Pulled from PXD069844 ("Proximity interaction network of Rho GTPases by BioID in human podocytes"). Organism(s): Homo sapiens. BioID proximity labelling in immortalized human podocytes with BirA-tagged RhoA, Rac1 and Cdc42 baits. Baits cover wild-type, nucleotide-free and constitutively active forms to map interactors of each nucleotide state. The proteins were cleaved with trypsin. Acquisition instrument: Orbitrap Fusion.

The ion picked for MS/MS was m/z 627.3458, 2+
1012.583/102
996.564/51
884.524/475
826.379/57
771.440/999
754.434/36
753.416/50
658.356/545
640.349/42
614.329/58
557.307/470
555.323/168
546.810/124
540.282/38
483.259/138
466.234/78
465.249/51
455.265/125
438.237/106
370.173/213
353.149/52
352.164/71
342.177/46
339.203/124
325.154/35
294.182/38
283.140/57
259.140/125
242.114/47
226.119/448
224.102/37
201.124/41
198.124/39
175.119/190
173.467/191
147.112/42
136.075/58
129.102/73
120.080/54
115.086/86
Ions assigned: 175.119 [y1 +R], 557.307 [y5], 658.356 [y6 +T], 771.440 [y7 +L], 884.524 [y8 +I], 1012.583 [y9 +Q], 555.323 [y10^2 +P], 242.114 [b3 +SGP], 370.173 [b4 +Q], 483.259 [b5 +I], 540.282 [y5-NH3], 640.349 [y6-H2O], 546.810 [y10-NH3^2], 224.102 [b3-H2O], 352.164 [b4-H2O], 353.149 [b4-NH3], 465.249 [b5-H2O], 466.234 [b5-NH3], 342.177 [a4], 455.265 [a5], 198.124 [int(PQ-CO)], 226.119 [int(PQ)], 283.140 [int(GPQ)], 339.203 [int(PQI)]
Peptide matches: {"SGPQILTPLGDR": "99%"}
Chemical formula: C54H92N16O18 | Precursor mass error: -0.4 ppm | Explained intensity: 81% | Bond coverage: 7 of 11 | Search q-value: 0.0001 | Species: Homo sapiens | Order not fixed by the main ion series: S1-G2, P8-D11